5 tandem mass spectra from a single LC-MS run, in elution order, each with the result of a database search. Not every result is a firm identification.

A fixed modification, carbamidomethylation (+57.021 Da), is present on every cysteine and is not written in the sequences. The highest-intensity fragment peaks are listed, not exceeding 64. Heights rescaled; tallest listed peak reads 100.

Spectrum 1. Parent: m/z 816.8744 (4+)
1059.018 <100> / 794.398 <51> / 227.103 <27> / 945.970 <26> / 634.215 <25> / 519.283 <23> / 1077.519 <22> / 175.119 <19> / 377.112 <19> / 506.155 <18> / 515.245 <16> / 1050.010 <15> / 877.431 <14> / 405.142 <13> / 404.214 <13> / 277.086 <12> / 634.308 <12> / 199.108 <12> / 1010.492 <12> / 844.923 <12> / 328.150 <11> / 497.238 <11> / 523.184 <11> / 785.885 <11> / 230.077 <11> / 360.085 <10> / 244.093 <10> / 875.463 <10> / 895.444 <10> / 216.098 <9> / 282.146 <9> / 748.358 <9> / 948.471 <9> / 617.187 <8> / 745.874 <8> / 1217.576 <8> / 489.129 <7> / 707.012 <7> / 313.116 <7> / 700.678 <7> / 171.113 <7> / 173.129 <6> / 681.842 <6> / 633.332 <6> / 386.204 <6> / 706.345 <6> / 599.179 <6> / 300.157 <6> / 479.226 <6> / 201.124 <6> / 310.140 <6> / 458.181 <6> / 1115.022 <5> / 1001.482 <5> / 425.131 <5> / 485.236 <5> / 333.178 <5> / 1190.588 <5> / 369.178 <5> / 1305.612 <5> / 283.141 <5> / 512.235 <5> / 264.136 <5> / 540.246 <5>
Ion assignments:
175.12	y1
519.28	y4
634.31	y5
877.43	y7
540.25	y9^2+
681.84	y12^2+
745.87	y13^2+
794.40	y14^2+
844.92	y15^2+
895.44	y16^2+
945.97	y17^2+
1010.49	y18^2+
1059.02	y19^2+
706.35	y19^3+
230.08	b2
377.11	b3
506.16	b4
634.22	b5
785.89	y14-17^2+
1001.48	y18-18^2+
1050.01	y19-18^2+
313.12	b3-64
360.09	b3-17
489.13	b4-17
617.19	b5-17
171.11	GL internal
173.13	LS-28 internal
199.11	PT internal
201.12	LS internal
216.10	SQ internal
227.10	PE internal
277.09	M[+15.9949]E internal
282.15	PTT-18 internal
283.14	PQG internal
300.16	PTT internal
310.14	PET-18 internal
328.15	PET internal
405.14	M[+15.9949]EQ internal
515.25	PTTSQ internal
Top hit: DNM[+15.9949]EQPTTSQPETTTPQGLLSDKDDMGRR (0.99)
Modifications: oxidation on M3 | Calculated monoisotopic mass: 3263.4670 Da | Precursor error: +0.4 ppm | Bonds covered: 17 of 28

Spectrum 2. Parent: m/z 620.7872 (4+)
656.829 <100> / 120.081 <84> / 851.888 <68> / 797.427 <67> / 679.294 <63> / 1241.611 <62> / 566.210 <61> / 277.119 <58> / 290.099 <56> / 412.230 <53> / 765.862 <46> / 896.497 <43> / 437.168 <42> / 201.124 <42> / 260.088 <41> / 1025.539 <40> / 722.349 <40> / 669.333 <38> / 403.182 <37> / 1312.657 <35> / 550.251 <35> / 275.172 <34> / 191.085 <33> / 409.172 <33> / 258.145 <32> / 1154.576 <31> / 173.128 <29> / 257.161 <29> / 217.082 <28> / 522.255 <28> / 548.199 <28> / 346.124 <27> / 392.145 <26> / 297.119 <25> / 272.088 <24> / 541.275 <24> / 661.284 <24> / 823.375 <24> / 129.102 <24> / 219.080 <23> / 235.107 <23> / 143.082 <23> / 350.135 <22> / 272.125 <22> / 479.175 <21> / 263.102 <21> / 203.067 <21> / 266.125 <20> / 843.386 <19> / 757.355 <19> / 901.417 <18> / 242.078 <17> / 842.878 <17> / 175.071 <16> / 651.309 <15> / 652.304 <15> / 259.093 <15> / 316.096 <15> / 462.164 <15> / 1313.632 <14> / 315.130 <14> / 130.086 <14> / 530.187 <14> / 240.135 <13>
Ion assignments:
275.17	y2
412.23	y3
541.28	y4
669.33	y5
797.43	y6
896.50	y7
1025.54	y8
1154.58	y9
1241.61	y10
1312.66	y11
656.83	y11^2+
722.35	y12^2+
765.86	y13^2+
823.38	y14^2+
851.89	y15^2+
901.42	y16^2+
201.12	b2
403.18	b4
550.25	b5
679.29	b6
129.10	y1-18
130.09	y1-17
257.16	y2-18
258.15	y2-17
652.30	y5-17
757.36	y13-17^2+
842.88	y15-18^2+
661.28	b6-18
173.13	a2
522.26	a5
175.07	SS internal
191.09	SM-28 internal
203.07	SD internal
217.08	SE internal
219.08	SM internal
235.11	DF-28 internal
242.08	GDS-18 internal
259.09	EE internal
260.09	GDS internal
263.10	DF internal
266.13	HQ internal
272.09	SSD-18 internal
272.13	VGD internal
277.12	FE internal
290.10	SSD internal
346.12	SEE internal
350.14	SDF internal
392.15	DFE internal
437.17	SSDF internal
479.18	SDFE internal
120.08	immonium F
843.39	y15-18^2+ 13C
Top hit: ISSDFEVGDSMASEEVKQEHQK (0.99)
Modifications: none | Calculated monoisotopic mass: 2479.1173 Da | Precursor error: +1.0 ppm | Bonds covered: 18 of 21

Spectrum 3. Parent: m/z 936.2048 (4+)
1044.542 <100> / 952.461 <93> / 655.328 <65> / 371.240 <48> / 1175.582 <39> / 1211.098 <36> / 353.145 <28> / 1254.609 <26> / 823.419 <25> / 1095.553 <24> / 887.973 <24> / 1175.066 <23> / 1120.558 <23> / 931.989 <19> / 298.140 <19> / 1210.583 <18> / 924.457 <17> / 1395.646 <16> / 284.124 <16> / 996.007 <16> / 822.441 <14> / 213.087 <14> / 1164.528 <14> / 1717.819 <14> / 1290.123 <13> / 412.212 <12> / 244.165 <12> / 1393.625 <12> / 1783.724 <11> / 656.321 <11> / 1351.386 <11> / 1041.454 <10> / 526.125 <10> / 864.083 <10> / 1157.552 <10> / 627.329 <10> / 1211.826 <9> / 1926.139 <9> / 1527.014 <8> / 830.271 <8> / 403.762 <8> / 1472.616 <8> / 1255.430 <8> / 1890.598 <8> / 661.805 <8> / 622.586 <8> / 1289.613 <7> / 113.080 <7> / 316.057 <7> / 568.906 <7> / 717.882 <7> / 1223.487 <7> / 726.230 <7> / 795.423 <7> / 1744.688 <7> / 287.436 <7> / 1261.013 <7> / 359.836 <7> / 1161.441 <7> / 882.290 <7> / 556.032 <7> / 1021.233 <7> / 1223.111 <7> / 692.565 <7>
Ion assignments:
371.24	y3
822.44	y8
887.97	y16^2+
996.01	y18^2+
1044.54	y19^2+
1175.07	y21^2+
1210.58	y22^2+
1289.61	y24^2+
1395.65	y26^2+
655.33	b6
823.42	b8
412.21	b8^2+
952.46	b9
1164.53	b11
661.81	b13^2+
1393.63	b14
1157.55	b33^3+
627.33	a6
795.42	a8
924.46	a9
213.09	PD internal
284.12	PDA internal
298.14	PAE internal
1290.12	y24^2+ 13C
Top hit: RAGQNQPAEPDASACTPESPQEELLSRPAPADVPR (0.90)
Modifications: only the fixed ones | Calculated monoisotopic mass: 3740.7813 Da | Precursor error: +2.4 ppm | Bonds covered: 12 of 34

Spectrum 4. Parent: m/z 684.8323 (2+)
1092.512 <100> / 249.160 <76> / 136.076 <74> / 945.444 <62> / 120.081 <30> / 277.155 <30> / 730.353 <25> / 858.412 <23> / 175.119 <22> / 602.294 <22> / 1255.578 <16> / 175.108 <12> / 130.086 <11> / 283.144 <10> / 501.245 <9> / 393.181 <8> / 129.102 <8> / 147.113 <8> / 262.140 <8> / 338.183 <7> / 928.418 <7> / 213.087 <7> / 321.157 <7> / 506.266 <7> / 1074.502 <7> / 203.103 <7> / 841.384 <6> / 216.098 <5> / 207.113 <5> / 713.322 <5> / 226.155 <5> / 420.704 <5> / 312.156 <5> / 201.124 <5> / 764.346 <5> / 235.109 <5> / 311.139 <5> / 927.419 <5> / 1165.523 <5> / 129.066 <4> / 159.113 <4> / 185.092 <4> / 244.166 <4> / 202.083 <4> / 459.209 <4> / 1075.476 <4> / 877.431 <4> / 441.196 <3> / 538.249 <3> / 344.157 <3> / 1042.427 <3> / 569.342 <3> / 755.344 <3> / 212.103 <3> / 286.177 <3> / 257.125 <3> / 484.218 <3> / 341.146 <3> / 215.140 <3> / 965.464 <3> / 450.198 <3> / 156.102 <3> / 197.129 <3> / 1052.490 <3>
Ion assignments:
175.12	y1
338.18	y2
501.25	y3
602.29	y4
730.35	y5
858.41	y6
945.44	y7
1092.51	y8
1255.58	y9
277.16	b2
321.16	y2-17
484.22	y3-17
713.32	y5-17
841.38	y6-17
420.70	y6-18^2+
928.42	y7-17
1074.50	y8-18
1075.48	y8-17
538.25	y8-17^2+
249.16	a2
207.11	FS-28 internal
216.10	SQ internal
235.11	FS internal
257.13	QQ internal
283.14	YF-28 internal
311.14	YF internal
344.16	SQQ internal
120.08	immonium F
136.08	immonium Y
Top hit: LYFSQQTYYR (0.99)
Modifications: none | Calculated monoisotopic mass: 1367.6510 Da | Precursor error: -0.7 ppm | Bonds covered: 9 of 9

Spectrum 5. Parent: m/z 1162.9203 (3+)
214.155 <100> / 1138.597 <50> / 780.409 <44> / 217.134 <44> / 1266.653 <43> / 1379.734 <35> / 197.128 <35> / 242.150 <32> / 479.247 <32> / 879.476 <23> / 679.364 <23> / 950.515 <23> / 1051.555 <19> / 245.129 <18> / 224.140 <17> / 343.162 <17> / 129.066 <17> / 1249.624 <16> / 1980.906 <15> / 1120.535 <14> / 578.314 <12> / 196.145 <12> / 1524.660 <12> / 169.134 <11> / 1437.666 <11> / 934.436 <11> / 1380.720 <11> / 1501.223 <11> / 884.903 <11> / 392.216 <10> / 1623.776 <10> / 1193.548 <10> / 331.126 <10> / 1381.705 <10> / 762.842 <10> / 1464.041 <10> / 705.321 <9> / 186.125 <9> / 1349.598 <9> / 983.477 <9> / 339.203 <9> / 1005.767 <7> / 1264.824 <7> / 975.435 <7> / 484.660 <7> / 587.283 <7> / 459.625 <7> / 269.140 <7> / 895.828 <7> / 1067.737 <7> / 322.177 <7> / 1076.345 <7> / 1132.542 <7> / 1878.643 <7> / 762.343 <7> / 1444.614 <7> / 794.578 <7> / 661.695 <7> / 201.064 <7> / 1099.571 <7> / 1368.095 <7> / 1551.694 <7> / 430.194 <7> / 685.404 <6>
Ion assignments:
392.22	y4
479.25	y5
578.31	y6
679.36	y7
780.41	y8
879.48	y9
950.52	y10
1051.56	y11
1138.60	y12
1266.65	y13
1379.73	y14
1501.22	y30^2+
242.15	b2
339.20	b3
1249.62	y13-17
224.14	b2-18
322.18	b3-17
214.16	a2
217.13	PF-28 internal
245.13	PF internal
331.13	SEN internal
343.16	ENV internal
430.19	VSEN internal
587.28	PFPSGT internal
Top hit: QIPFPSGTPLHAN[+0.9840]SMVSENVIQSTAVTTVSSGTK (0.55) / QIPFPSGTPLHANSMVSEN[+0.9840]VIQSTAVTTVSSGTK (0.30)
The doubt is over which residue is modified.

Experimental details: organism=Homo sapiens. Conditions of this sample: clinical group: histologically normal; time: adult; material: testis; extract: basic reversed-phase peptide fractionation; method: basic reversed-phase fractionation, LTQ Orbitrap Elite; fraction: 21. The proteins underwent trypsin digestion. Fragmentation by HCD.